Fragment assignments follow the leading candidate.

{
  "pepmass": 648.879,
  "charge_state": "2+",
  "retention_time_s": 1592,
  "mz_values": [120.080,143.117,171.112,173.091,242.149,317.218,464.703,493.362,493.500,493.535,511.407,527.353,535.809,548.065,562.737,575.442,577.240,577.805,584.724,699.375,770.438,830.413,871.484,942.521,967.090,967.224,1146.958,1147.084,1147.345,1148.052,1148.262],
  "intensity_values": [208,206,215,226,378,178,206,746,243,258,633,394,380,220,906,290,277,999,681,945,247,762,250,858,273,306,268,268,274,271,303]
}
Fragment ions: 143.117 = a2, 171.112 = b2, 242.149 = b3, 317.218 = y3, 527.353 = y5, 770.438 = y7, 871.484 = y8, 942.521 = y9
Leading candidate: GIALATNEPIAVK
How sure: 99%
Modifications: none | Backbone bonds with an ion: 7 of 12 | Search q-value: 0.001 | Protein: Kinase, CK1 Casein kinase (SS50377_18472, V6LN74) | Position in protein: 27-39 | Precursor neutral mass: 1295.743 Da

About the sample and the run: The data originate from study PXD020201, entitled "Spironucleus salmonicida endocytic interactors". In terms of species, the sample is from Spironucleus salmonicida. Sample conditions: extract: native anti-HA co-immunoprecipitation eluate. The protease used was trypsin. Analysis was carried out on Orbitrap Fusion Lumos.